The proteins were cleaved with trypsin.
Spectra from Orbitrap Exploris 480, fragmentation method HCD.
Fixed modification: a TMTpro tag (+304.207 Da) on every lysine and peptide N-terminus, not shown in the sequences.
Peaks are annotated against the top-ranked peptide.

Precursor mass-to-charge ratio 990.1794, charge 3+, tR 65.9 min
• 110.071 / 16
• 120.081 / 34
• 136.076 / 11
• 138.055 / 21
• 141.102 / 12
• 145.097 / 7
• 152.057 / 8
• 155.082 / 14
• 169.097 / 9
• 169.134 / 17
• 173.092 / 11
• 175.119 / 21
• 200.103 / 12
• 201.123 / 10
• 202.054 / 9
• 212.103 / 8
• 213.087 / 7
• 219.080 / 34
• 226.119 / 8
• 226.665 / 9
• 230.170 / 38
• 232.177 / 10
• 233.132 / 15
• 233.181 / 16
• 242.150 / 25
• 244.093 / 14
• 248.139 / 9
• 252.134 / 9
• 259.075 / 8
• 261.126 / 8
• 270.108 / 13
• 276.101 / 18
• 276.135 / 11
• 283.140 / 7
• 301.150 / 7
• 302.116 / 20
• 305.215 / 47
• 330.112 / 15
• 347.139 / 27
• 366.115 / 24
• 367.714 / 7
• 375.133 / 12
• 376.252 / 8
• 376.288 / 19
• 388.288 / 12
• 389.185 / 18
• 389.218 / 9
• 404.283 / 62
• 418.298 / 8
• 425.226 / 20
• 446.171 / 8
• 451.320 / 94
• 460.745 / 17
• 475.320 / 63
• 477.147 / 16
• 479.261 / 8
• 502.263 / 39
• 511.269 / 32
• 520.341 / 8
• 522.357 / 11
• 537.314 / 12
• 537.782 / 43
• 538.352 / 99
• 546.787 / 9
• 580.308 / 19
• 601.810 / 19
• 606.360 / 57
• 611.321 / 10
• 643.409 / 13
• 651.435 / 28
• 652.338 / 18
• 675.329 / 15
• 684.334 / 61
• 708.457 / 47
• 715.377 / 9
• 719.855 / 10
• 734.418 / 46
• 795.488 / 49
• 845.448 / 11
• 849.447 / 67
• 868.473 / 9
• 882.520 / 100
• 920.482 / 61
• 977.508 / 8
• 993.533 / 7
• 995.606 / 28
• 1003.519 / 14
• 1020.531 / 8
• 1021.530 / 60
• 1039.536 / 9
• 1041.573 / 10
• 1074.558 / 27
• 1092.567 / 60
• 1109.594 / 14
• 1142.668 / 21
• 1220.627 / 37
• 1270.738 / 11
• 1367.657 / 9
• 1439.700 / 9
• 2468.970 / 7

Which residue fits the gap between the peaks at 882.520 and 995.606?
That is a gap of 113.086, so it matches leucine or isoleucine (L/I) (residue mass 113.084).

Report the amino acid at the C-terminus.
Residue: lysine (K).

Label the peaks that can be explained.
451.320 = y1 | 538.352 = y2 | 651.435 = y3 | 708.457 = y4 | 795.488 = y5 | 882.520 = y6 | 995.606 = y7 | 1142.668 = y8 | 1270.738 = y9 | 404.283 = b1 | 475.320 = b2 | 606.360 = b3 | 734.418 = b4 | 849.447 = b5 | 920.482 = b6 | 1021.530 = b7 | 1092.567 = b8 | 1220.627 = b9 | 1367.657 = b10 | 520.341 = y2-18 | 1003.519 = b7-18 | 1074.558 = b8-18 | 376.288 = a1 | 993.533 = a7 | 145.097 = internal AT-28 | 155.082 = internal AT-18 | 173.092 = internal AT | 200.103 = internal AQ | 201.123 = internal IS | 219.080 = internal M[+15.9949]A | 233.132 = internal M[+15.9949]L-28 | 242.150 = internal LQ | 244.093 = internal QD | 248.139 = internal QF-28 | 261.126 = internal M[+15.9949]L | 276.101 = internal QM[+15.9949] | 276.135 = internal QF | 283.140 = internal TAQ-18 | 301.150 = internal TAQ | 347.139 = internal AQM[+15.9949] | 366.115 = internal M[+15.9949]AM[+15.9949] | 375.133 = internal MQD | 389.185 = internal M[+15.9949]LQ | 389.218 = internal LQF | 446.171 = internal AMQD | 120.081 = imm. F | 305.215 = whole tag

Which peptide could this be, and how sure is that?
1) VAMQDATAQM[+15.9949]AM[+15.9949]LQFISSGLSK (confidence 0.99)